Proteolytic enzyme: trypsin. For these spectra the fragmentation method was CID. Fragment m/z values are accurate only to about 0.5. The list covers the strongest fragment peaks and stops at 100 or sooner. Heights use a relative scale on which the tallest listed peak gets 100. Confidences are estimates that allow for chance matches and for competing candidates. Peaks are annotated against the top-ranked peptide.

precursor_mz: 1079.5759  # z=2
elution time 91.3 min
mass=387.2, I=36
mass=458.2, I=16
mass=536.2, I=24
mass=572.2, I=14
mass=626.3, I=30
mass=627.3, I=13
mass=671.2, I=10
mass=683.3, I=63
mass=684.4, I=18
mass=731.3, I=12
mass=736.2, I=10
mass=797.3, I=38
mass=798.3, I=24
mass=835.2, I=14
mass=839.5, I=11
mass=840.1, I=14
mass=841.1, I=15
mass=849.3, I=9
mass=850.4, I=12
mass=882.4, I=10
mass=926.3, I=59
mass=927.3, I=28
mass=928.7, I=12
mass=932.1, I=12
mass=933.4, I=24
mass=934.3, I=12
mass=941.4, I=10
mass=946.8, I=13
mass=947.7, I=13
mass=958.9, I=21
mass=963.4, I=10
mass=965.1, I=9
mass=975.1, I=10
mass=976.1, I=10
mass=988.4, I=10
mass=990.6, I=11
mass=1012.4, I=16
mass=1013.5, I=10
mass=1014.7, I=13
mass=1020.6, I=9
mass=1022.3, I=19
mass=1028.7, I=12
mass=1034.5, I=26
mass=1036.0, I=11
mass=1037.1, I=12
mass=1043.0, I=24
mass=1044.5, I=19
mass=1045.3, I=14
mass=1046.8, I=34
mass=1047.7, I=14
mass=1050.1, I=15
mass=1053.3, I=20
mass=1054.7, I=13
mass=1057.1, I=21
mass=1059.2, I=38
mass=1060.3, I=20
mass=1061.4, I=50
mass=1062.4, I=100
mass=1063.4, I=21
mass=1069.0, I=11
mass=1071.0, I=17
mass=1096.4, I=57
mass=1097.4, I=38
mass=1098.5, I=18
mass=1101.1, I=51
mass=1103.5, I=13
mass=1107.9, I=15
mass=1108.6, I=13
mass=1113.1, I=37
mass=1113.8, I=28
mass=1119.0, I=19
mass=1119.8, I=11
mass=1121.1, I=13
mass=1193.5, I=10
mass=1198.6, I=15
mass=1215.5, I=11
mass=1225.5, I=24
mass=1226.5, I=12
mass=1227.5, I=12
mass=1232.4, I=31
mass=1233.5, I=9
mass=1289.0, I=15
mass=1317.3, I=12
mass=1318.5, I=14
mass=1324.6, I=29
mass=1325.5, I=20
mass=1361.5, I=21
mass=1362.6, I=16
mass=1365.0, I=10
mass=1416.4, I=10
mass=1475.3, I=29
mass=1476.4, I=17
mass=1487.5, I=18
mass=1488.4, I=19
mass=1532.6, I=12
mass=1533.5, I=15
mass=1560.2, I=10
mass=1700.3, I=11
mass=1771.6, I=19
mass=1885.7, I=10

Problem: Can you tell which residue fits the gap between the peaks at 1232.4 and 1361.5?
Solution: Gap of 129.1 observed, consistent with residue mass 129.0 for glutamate (E).

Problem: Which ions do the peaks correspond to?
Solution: y3 +LVR (387.2); y4 +A (458.2); y6 +PA (626.3); y7 +G (683.3); y8 +N (797.3); y9 +E (926.3); y11 +GL (1096.4); y12 +E (1225.5); y13 +V (1324.6); b8 (933.4); b9 +E (1062.4); b11 +GL (1232.4); b12 +E (1361.5); b14 +NG (1532.6); b9-H2O (1044.5); a9 (1034.5); y6 isotope (627.3); y7 isotope (684.4); y8 isotope (798.3); y9 isotope (927.3); b8 isotope (934.3); b9-H2O isotope (1045.3); b9 isotope (1063.4); y11 isotope (1097.4); y12 isotope (1226.5); b11 isotope (1233.5); y13 isotope (1325.5); b12 isotope (1362.6)

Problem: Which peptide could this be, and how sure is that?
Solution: ITYVEDIVEGLENGPAALVR
ID confidence: near certain, 99%

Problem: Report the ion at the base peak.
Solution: The ion at m/z 1062.4 is b9, corresponding to the first 9 residues (ITYVEDIVE), charge 1+.

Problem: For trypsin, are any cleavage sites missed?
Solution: None present.

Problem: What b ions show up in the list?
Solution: b8, b9, b11, b12 and b14.